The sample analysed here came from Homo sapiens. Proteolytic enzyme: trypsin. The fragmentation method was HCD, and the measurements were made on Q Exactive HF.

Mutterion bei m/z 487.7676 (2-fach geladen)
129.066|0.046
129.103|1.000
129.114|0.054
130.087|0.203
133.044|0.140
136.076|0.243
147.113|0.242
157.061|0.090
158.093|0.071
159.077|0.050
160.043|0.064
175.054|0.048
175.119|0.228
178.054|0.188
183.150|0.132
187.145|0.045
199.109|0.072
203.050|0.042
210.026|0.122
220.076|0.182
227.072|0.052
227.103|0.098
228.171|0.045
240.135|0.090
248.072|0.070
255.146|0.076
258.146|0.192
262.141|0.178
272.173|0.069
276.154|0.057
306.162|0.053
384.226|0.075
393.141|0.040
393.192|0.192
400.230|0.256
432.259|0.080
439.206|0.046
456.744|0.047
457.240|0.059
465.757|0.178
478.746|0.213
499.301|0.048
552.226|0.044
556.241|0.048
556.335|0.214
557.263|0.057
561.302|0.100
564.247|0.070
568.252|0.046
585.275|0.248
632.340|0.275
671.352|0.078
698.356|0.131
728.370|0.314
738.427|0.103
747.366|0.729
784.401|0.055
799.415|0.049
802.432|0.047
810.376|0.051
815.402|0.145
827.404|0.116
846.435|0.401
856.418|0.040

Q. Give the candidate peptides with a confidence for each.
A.
- KVDAETVGR | firm

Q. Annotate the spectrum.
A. y7 (747.37), y8 (846.44), y6 (632.34), y1 (175.12), internal-TVG (258.15), y5 (561.30), internal-TVG-H2O (240.14), y4 (432.26), b4-NH3++ (199.11), y1-NH3 (158.09), imm. R (129.11), b2 (228.17)